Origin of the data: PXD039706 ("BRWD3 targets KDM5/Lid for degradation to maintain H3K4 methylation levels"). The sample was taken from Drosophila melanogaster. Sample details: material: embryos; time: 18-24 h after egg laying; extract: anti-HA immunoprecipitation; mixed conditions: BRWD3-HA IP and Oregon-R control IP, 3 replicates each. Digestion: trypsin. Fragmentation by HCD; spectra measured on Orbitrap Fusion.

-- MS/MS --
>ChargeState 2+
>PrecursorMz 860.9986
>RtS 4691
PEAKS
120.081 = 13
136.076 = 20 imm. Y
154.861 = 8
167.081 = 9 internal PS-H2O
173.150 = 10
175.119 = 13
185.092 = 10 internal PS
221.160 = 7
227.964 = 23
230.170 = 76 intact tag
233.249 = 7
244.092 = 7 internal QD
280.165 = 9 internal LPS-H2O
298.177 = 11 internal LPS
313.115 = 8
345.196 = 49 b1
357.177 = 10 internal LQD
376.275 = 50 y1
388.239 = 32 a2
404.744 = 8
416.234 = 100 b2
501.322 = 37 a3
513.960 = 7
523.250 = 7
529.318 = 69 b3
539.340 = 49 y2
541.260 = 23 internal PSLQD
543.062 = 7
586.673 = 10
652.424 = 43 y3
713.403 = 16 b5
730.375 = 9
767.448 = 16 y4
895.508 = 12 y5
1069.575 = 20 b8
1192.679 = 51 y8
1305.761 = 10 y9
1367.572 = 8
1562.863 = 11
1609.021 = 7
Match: (tmt)-DALPSLQDIYK(tmt)
Conf.: 99%
Not ruled out: nothing close
PTMs: a TMT 6/10/11-plex tag on the N-terminus and a TMT 6/10/11-plex tag on K11; Formula: C73[13C]8H131N15[15N]2O23; Calculated monoisotopic mass: 1719.9813 Da; Cleavages seen: 9 of 10; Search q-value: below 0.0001; Neutral mass: 1719.983 Da; Residues the ladder does not order: P4-S5